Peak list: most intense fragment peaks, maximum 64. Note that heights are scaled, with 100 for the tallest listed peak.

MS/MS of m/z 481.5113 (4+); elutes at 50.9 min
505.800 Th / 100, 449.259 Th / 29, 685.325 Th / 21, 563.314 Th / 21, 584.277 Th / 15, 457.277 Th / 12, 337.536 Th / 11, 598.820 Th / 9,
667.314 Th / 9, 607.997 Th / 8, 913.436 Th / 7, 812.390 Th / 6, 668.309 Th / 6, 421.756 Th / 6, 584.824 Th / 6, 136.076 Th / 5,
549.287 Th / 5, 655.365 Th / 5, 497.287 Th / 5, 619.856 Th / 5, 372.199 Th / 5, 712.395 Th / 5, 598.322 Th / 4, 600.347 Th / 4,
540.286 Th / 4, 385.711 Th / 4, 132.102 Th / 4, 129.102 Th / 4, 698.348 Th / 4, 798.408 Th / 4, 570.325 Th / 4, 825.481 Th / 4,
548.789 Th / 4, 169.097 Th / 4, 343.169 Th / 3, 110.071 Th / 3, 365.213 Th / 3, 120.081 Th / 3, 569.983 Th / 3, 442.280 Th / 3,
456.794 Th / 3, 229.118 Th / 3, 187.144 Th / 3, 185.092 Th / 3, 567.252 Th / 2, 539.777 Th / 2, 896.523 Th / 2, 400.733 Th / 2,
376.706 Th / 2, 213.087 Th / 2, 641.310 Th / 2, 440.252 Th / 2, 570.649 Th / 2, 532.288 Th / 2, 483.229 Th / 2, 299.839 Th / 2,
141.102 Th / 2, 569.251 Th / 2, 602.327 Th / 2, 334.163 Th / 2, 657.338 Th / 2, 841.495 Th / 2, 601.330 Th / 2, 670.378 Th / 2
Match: TNRPDTLDPALMRPGRL, probability 99%
Calculated monoisotopic mass: 1922.0156 Da | Error: +0.2 ppm | Cleavages seen: 12 of 16 | Source protein: 26S proteasome regulatory subunit 7 (PSMC2, P35998) | Organism: Homo sapiens | Observed mass: 1922.016 Da | Residues the ladder does not order: P4-D5, M12-R13, P14-R16
Identified fragments: 132.102 (y1); 141.102 (PA-CO internal); 169.097 (PA internal); 185.092 (PD-CO internal); 213.087 (PD internal); 229.118 (LD internal); 334.163 (b6-H2O²⁺); 337.536 (y9³⁺); 343.169 (b6²⁺); 365.213 (y6²⁺); 372.199 (b3); 421.756 (y7²⁺); 442.280 (y4); 457.277 (y8²⁺); 483.229 (NRPD internal); 497.287 (y9-NH3²⁺); 505.800 (y9²⁺); 563.314 (y10²⁺); 567.252 (b5-NH3); 569.983 (y15³⁺); 584.277 (b5); 607.997 (y16³⁺); 619.856 (y11²⁺); 667.314 (b6-H2O); 670.378 (y12²⁺); 685.325 (b6); 712.395 (y6-NH3); 798.408 (b7); 825.481 (y7-NH3); 896.523 (y8-NH3); 913.436 (b8)

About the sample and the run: Species listed for the study: Escherichia coli and Homo sapiens. A549 cells infected with Salmonella enterica; MAPP proteasome-peptide isolation, proteasome pull-down and whole-cell extract; trypsin digestion for shotgun; label-free LC-MS/MS on Orbitrap Exploris 480. Recorded for this sample: strain: A549; material: cells. No digest: the peptides were measured without adding a protease. Mass spectrometer: Orbitrap Exploris 480. Fragmentation method: HCD.